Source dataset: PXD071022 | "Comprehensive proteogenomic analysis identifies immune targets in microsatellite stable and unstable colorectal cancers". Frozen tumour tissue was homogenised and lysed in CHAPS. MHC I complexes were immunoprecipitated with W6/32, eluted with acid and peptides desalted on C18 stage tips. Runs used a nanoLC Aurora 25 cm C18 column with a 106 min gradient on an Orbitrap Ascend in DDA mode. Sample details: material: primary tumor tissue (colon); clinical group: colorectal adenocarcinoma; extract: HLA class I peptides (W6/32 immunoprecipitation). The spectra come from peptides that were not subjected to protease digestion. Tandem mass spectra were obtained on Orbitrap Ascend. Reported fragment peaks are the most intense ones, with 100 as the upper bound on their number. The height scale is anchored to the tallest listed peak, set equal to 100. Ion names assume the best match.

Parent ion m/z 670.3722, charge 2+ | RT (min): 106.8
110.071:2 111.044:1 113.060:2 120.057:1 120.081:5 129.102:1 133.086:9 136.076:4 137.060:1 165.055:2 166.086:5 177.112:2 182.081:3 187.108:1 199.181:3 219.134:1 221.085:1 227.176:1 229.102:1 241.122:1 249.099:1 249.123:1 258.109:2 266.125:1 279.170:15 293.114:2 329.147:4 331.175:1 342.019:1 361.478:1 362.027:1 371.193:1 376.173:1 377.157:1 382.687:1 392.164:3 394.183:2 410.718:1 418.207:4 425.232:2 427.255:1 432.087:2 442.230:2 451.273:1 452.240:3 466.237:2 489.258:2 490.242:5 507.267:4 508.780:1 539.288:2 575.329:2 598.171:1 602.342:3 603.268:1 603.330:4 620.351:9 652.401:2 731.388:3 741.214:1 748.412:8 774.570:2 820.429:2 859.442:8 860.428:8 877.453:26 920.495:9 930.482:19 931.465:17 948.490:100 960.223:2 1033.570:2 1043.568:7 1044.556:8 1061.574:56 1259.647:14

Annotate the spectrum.
y1 (166.09), y2 (279.17), b2 (266.13), b3 (394.18), b4 (507.27), b5 (620.35), b6 (748.41), b7 (877.45), b8 (948.49), b9 (1061.57), b2-NH3 (249.10), b3-H2O (376.17), b3-NH3 (377.16), b4-H2O (489.26), b4-NH3 (490.24), b5-H2O (602.34), b5-NH3 (603.33), b6-NH3 (731.39), b7-H2O (859.44), b7-NH3 (860.43), b8-H2O (930.48), b8-NH3 (931.47), b8-NH3++ (466.24), b9-H2O (1043.57), b9-NH3 (1044.56), a8 (920.50), int(LI-CO) (199.18), int(LI) (227.18), int(QE) (258.11), int(QEA) (329.15), int(IQE) (371.19), int(EALI) (427.26), int(IQEA) (442.23), immonium H (110.07), immonium F (120.08)

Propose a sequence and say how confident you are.
QHQLIQEALIF
Confidence: 99%

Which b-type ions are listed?
b2, b3, b4, b5, b6, b7, b8 and b9.